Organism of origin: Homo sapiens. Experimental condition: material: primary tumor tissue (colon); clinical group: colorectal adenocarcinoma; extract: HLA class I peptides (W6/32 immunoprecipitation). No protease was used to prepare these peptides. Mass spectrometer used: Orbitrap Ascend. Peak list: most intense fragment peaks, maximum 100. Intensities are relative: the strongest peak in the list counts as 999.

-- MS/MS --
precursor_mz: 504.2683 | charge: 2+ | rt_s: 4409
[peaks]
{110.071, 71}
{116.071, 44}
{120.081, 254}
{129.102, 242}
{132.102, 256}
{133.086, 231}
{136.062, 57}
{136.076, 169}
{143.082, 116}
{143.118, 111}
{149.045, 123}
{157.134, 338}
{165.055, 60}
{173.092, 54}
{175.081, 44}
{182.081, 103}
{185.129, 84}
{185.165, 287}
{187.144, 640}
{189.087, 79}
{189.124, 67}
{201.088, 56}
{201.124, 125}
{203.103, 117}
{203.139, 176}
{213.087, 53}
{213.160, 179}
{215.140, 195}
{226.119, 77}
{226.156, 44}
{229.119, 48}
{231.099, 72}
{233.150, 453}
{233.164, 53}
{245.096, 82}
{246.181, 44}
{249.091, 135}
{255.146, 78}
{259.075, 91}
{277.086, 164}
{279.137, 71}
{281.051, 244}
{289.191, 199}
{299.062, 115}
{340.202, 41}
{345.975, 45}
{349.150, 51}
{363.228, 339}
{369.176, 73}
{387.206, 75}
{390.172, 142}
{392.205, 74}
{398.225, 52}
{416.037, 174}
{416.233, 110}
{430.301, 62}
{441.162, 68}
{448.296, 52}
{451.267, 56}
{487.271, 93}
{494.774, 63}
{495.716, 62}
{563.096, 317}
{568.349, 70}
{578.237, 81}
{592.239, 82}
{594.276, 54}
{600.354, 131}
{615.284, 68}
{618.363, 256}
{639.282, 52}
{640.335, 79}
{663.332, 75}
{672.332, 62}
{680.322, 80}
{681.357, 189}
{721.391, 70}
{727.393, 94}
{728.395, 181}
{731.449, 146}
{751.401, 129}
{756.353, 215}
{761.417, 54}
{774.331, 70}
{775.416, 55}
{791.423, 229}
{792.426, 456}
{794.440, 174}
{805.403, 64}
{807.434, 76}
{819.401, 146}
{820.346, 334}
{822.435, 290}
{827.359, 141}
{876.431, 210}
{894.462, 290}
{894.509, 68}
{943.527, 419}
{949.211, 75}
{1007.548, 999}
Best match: M[Oxidation]EIGMKVAL (probable, 90%)
Modifications: oxidation on M1 | Monoisotopic mass: 1006.5191 Da | Mass error: +2.9 ppm | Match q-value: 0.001 | Protein: Scaffold protein ILK (ILK, Q13418) | Organism: Homo sapiens | Precursor neutral mass: 1006.522 Da | Order not fixed by the main ion series: M1-E2, G4-M5, K6-V7
Fragment assignments:
| m/z | ion |
|---|---|
| 132.102 | y1+ |
| 203.139 | y2+ |
| 430.301 | y4+ |
| 618.363 | y6+ |
| 731.449 | y7+ |
| 277.086 | b2+ |
| 390.172 | b3+ |
| 578.237 | b5+ |
| 805.403 | b7+ |
| 876.431 | b8+ |
| 185.129 | y2-H2O+ |
| 213.087 | b2-CH4SO+ |
| 259.075 | b2-H2O+ |
| 249.091 | a2+ |